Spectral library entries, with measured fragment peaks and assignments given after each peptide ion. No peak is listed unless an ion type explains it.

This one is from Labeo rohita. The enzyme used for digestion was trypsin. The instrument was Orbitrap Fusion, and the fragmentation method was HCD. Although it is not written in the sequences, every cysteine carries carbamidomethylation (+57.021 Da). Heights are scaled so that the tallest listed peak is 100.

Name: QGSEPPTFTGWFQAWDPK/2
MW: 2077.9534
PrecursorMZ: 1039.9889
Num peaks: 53
102.054 4 immonium E
120.080 6 immonium F
129.101 7 y1-H2O
147.112 7 y1
159.091 5 immonium W
168.076 4 b2-H2O
169.059 3 b2-NH3
186.086 10 b2
199.070 6 internal SE-H2O
217.080 6 internal SE
226.154 10 y2-H2O
227.100 6 internal EP
244.164 100 y2
255.106 6 b3-H2O
256.091 6 b3-NH3
273.117 9 b3
278.148 4 internal PPT-H2O
296.158 6 internal PPT
314.133 3 internal SEP
359.190 9 y3
374.162 3 a4
384.149 19 b4-H2O
402.160 11 b4
443.226 7 internal PPTF
481.202 4 b5-H2O
544.271 4 internal PPTFT
545.272 6 y4
616.303 6 y5
679.290 3 b7-H2O
680.286 3 b7-NH3
744.367 5 y6
830.393 3 y14-H2O++
830.901 6 y14-NH3++
839.403 57 y14++
839.903 91 y14++ 13C
844.380 3 b8
891.420 8 y7
1031.474 9 p-NH3++
1077.516 4 y8
1116.520 3 y9-H2O
1134.537 11 y9
1235.581 10 y10
1236.582 11 y10 13C
1382.640 5 y11
1383.650 6 y11 13C
1483.676 3 y12
1580.752 7 y13
1581.742 10 y13 13C
1660.761 4 y14-NH3
1677.788 9 y14
1678.796 18 y14 13C
1817.808 3 b16-H2O
1818.778 3 b16-NH3
Confidence: 0.99

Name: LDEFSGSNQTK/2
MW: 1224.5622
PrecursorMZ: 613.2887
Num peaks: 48
101.070 2 immonium Q
102.054 6 immonium E
120.079 13 immonium F
129.101 6 y1-H2O
130.085 3 y1-NH3
145.059 2 internal SG
147.111 7 y1
201.121 35 a2
211.105 2 b2-H2O
217.079 6 internal DE-CO
229.116 74 b2
230.145 2 y2-H2O
235.105 3 internal FS
243.106 2 internal NQ
245.074 23 internal DE
248.158 9 y2
249.121 11 internal EF-CO
259.104 4 internal EF-H2O
277.116 5 internal EF
330.164 5 a3
340.147 5 b3-H2O
346.136 8 internal EFS-H2O
352.169 3 y7-H2O++
358.158 40 b3
358.205 4 y3-H2O
364.149 2 internal EFS
376.216 6 y3
387.157 2 internal GSNQ
392.142 7 internal DEF
477.230 3 a4
490.258 9 y4
505.226 3 b4
560.262 2 y5-NH3
577.289 11 y5
616.303 2 y6-H2O
617.289 4 y6-NH3
634.310 45 y6
703.330 8 y7-H2O
704.318 9 y7-NH3
721.341 100 y7
850.400 4 y8-H2O
851.389 5 y8-NH3
868.405 53 y8
979.434 8 y9-H2O
997.448 30 y9
1094.459 4 y10-H2O
1095.465 5 y10-H2O 13C
1112.472 33 y10
Confidence: 0.99

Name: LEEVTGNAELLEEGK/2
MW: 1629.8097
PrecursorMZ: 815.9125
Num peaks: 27
102.054 6 immonium E
129.101 18 y1-H2O
130.085 4 y1-NH3
147.112 7 y1
183.111 11 internal VT-H2O
187.107 6 y2-NH3
201.122 23 internal VT
204.132 13 y2
215.137 62 a2
229.117 10 internal EV
243.132 84 b2
259.090 14 internal EE
315.165 8 y3-H2O
333.174 11 y3
372.174 68 b3
443.246 13 a4
462.216 25 y4
471.242 7 b4
572.281 8 y11-NH3++
575.300 19 y5
688.382 21 y6
888.461 22 y8
1002.498 13 y9
1059.519 78 y10
1160.565 100 y11
1259.625 20 y12
1388.671 19 y13
Confidence: 0.99